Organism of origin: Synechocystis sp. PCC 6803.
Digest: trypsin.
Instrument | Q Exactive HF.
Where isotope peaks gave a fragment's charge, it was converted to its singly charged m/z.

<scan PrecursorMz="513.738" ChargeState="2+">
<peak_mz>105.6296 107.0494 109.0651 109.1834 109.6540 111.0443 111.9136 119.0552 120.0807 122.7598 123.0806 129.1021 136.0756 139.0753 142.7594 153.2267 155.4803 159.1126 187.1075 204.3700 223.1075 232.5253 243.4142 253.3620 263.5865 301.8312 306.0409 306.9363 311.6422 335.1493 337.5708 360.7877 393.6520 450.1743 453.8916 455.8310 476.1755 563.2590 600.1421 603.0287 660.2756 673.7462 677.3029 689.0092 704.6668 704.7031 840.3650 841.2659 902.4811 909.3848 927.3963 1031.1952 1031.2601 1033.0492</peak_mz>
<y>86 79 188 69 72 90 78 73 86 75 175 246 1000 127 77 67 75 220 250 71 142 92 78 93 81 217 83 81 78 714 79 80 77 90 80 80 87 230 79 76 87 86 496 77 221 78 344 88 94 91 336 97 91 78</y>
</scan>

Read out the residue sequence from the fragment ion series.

Precursor neutral mass is 1025.461 Da (m/z 513.738, charge state 2+).

y series from the C-terminal end, starting value H2O + H+ (19.018):
y2 335.1493: +316.1315 = a gap (could be C(+57.02) + R, in either order)
y3 450.1743: +115.0250 = D
y4 563.2590: +113.0847 = L/I
y5 677.3029: +114.0439 = N
y6 840.3650: +163.0621 = Y
y7 927.3963: +87.0313 = S
Beyond the last y ion, up to the whole peptide (MH+): 99.07 = V

Together the steps give VSYNLD<gap 316.1315>, with each open stretch written as its mass. Leu and Ile weigh the same, so both are written L.

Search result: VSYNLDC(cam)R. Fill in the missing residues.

Gap 316.1315 -> C(cam)R (316.132)
Total: 1025.460 Da calculated, 1025.461 Da from the precursor.

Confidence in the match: 0.99
Matched peaks: {"335.1493": "y2", "450.1743": "y3", "563.2590": "y4", "677.3029": "y5", "840.3650": "y6", "927.3963": "y7", "187.1075": "b2", "660.2756": "y5-NH3", "909.3848": "y7-H2O", "159.1126": "a2", "136.0756": "imm Y"}